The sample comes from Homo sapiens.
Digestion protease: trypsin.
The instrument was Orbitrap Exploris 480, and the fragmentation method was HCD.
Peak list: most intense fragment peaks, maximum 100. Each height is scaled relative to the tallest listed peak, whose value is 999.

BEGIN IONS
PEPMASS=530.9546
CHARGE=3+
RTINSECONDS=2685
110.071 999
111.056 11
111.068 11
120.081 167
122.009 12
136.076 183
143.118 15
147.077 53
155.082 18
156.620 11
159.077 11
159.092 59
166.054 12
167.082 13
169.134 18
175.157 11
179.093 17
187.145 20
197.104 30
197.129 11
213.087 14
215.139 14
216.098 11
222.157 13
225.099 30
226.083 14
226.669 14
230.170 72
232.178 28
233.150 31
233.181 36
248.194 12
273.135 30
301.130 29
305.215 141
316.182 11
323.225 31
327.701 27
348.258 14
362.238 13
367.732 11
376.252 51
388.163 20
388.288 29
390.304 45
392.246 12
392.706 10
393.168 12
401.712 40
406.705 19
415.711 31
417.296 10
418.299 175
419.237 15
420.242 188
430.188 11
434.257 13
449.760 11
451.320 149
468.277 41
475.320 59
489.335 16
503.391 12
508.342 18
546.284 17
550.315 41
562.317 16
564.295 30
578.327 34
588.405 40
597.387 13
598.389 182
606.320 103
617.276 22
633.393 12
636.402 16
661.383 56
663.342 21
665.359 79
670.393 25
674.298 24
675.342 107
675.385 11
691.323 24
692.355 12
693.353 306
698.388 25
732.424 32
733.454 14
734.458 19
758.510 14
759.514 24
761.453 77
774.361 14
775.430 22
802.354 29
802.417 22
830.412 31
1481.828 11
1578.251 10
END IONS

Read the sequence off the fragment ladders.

The precursor ion at m/z 530.9546 carries charge 3+, so its neutral mass is 1589.842 Da.

The y series is read from the C-terminus and starts from water plus a proton (19.018):
y1 451.320: +432.302 = K(+304.21)
y2 598.389: +147.069 = F
y3 761.453: +163.064 = Y
Whole peptide (MH+) minus the last y ion: 829.40 = a gap that this step does not resolve

From a start of one proton (1.007), the b ions read from the N-terminal end:
b1 420.242: +419.235 = D with the terminal +304.21
b2 606.320: +186.078 = W
b3 693.353: +87.033 = S
b4 830.412: +137.059 = H
Subtract the last b ion from the whole peptide (MH+, less water): 742.43 = a gap that this step does not resolve

The spectrum matches (tmtpro)-DWSHYFK(tmtpro), whose calculated mass is 1589.849 Da.

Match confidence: confident, 99%
Labelled peaks: imm(H) (110.071), imm(F) (120.081), imm(Y) (136.076), imm(W) (159.092), int(SH-CO) (197.104), int(SH) (225.099), int(HY-CO) (273.135), int(HY) (301.130), cleaved tag (305.215), int(SHY) (388.163), a1 (392.246), b4-H2O++ (406.705), b4++ (415.711), b1 (420.242), y4++ (449.760), y1 (451.320), a2 (578.327), y2 (598.389), b2 (606.320), a3 (665.359), b3-H2O (675.342), b3 (693.353), y3 (761.453), a4 (802.417), b4 (830.412)